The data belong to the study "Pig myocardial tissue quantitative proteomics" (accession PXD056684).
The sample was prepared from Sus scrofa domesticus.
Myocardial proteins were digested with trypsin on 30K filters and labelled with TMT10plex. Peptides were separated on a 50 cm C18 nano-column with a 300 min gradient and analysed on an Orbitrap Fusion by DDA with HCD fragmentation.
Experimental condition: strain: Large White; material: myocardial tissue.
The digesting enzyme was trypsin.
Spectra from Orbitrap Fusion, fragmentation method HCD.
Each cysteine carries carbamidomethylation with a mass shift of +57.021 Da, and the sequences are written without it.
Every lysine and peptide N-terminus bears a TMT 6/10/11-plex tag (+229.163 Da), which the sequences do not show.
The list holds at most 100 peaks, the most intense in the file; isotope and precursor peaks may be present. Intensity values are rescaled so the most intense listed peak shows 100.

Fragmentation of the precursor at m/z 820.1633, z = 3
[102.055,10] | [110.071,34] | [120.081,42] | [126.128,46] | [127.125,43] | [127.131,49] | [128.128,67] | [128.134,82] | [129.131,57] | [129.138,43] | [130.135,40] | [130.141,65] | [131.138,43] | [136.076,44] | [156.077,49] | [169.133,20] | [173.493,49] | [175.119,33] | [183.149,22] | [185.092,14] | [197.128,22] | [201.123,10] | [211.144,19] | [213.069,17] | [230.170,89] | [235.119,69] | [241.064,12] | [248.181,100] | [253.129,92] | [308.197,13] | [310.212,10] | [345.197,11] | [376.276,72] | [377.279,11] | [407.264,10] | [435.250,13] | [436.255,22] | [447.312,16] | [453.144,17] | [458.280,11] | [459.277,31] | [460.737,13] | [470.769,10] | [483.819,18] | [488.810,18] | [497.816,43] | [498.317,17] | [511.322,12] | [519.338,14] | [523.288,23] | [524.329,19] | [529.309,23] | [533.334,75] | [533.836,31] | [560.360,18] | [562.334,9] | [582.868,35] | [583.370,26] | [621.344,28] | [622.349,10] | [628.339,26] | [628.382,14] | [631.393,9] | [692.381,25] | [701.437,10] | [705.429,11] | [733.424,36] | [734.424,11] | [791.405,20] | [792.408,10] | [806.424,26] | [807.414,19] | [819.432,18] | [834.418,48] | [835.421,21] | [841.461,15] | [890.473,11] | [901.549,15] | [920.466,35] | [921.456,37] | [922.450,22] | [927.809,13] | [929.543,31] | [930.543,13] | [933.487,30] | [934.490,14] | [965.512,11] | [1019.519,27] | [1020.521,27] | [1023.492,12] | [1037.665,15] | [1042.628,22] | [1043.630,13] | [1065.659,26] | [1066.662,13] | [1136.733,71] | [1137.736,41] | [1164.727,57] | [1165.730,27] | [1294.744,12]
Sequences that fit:
1) RPIPISTAVPPIQSPLPVIPH - fairly confident
Modified residues: only the fixed ones; Formula: C113[13C]4H193N28[15N]O28; Theoretical neutral mass: 2457.4674 Da; Explained intensity: 52%; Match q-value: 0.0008; Observed mass: 2457.468 Da; Cleavage: one end was not made by the enzyme
Ions assigned:
- y1, 156.077
- y2, 253.129
- y5, 562.334
- y12, 1294.744
- b7^2, 497.816
- b8, 1065.659
- b8^2, 533.334
- b9, 1164.727
- b9^2, 582.868
- b10^2, 631.393
- y2-18, 235.119
- b7-18^2, 488.810
- b8-18^2, 524.329
- a8, 1037.665
- a9, 1136.733
- internal PIP, 308.197
- internal LPV, 310.212
- internal VPPI, 407.264
- internal PPIQ, 436.255
- internal PPIQS, 523.288
- Imm-H, 110.071
- intact tag, 230.170
- reporter ion, 126.128
- reporter ion, 127.125
- reporter ion, 127.131
- reporter ion, 128.128
- reporter ion, 128.134
- reporter ion, 129.131
- reporter ion, 129.138
- reporter ion, 130.135
- reporter ion, 130.141
- reporter ion, 131.138
- b7^2 13C, 498.317
- b8^2 13C, 533.836
- b9^2 13C, 583.370
- b8 13C, 1066.662
- a9 13C, 1137.736
- b9 13C, 1165.730